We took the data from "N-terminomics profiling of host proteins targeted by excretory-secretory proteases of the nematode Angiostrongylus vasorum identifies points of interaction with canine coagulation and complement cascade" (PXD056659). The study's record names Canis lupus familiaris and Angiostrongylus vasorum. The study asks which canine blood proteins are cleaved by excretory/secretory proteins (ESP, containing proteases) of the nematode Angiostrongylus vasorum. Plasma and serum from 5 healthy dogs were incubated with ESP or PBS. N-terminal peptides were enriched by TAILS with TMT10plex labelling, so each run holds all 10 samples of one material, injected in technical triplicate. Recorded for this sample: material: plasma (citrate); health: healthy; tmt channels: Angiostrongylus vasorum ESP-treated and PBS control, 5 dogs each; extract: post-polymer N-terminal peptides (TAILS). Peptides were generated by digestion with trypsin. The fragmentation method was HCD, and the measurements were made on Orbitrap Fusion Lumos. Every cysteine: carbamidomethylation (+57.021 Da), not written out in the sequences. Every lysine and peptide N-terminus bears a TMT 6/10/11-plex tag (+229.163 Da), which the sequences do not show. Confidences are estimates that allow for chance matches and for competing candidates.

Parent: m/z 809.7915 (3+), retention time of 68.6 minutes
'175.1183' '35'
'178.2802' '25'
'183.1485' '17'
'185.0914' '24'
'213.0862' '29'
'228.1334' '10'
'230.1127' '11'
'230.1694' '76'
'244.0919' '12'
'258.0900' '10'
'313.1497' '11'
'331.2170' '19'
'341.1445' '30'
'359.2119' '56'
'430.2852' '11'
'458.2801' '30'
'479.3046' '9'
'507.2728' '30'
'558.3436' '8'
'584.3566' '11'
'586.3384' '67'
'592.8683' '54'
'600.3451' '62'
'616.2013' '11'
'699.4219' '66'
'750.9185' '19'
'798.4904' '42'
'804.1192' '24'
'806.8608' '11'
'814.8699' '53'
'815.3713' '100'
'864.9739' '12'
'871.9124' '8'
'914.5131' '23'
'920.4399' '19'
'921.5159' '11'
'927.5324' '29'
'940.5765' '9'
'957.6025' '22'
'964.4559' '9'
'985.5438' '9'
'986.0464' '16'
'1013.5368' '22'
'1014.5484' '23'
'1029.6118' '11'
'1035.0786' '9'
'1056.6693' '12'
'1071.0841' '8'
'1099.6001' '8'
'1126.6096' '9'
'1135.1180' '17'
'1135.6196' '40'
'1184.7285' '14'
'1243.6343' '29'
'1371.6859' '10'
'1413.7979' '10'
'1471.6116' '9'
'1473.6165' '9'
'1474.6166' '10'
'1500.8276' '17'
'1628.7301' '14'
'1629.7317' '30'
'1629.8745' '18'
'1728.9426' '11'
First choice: EVQQVESGGELVKPGGSLR (confidence 45%)
Measured neutral mass: 2426.353 Da
Assignments: 175.1183 y1 | 230.1694 cleaved tag | 331.2170 a1 | 359.2119 b1 | 430.2852 a2 | 458.2801 b2 | 558.3436 a3 | 586.3384 b3 | 804.1192 parent-NH3^3 | 921.5159 b13^2 | 985.5438 y17^2 | 986.0464 y17^2 M+1 | 1035.0786 y18^2